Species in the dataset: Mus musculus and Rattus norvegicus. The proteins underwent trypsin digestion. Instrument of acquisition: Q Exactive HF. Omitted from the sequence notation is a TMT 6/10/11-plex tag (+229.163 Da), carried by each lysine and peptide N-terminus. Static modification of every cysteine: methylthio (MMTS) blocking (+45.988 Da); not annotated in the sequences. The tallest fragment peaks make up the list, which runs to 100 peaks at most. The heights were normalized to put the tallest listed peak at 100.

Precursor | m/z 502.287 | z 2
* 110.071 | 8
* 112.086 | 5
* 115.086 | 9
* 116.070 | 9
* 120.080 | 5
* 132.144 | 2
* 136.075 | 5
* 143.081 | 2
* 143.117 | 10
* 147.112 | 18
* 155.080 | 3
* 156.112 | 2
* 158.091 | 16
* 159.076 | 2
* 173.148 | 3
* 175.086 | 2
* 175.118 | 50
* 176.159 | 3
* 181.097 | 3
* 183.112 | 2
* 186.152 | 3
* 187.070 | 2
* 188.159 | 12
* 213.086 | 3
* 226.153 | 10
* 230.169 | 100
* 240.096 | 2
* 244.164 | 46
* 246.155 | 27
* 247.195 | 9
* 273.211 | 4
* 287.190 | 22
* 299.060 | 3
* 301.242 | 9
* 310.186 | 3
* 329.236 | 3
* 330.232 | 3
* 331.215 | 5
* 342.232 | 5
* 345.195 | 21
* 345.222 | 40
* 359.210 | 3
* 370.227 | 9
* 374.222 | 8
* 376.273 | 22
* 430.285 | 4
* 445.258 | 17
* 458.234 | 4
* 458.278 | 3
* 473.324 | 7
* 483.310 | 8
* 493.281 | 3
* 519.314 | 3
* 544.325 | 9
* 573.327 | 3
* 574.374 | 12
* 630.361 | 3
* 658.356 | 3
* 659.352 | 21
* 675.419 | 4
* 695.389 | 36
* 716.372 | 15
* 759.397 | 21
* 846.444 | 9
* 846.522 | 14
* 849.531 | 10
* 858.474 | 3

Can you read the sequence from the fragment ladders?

With a charge of 2+, the precursor at m/z 502.287 amounts to 1002.559 Da as a neutral molecule.

The b series is read from the N-terminus and starts from a proton (1.007):
b1 287.190: +286.183 = G with the terminal +229.16
b2 374.222: +87.032 = S
b3 445.258: +71.036 = A
b4 544.325: +99.067 = V
b5 659.352: +115.027 = D
b6 716.372: +57.020 = G
From: last b ion; to: whole peptide (MH+ - H2O); difference: 269.18 = perhaps L/I + R (order unknown)

Combined: GSAVDG<gap 269.18>. These steps give only the mass of each gap.

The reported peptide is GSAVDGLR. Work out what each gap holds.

LR accounts for the 269.18 gap (calc. 269.185).
Its calculated mass is 1002.566 Da, and the precursor gives 1002.559.

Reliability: 0.99
Explained peaks:
y1 175.118
y3 345.222
b1 287.190
b2 374.222
b3 445.258
b4 544.325
b5 659.352
b6 716.372
y1-NH3 158.091
precursor-H2O++ 493.281
R-NH3 immonium 112.086
intact tag 230.169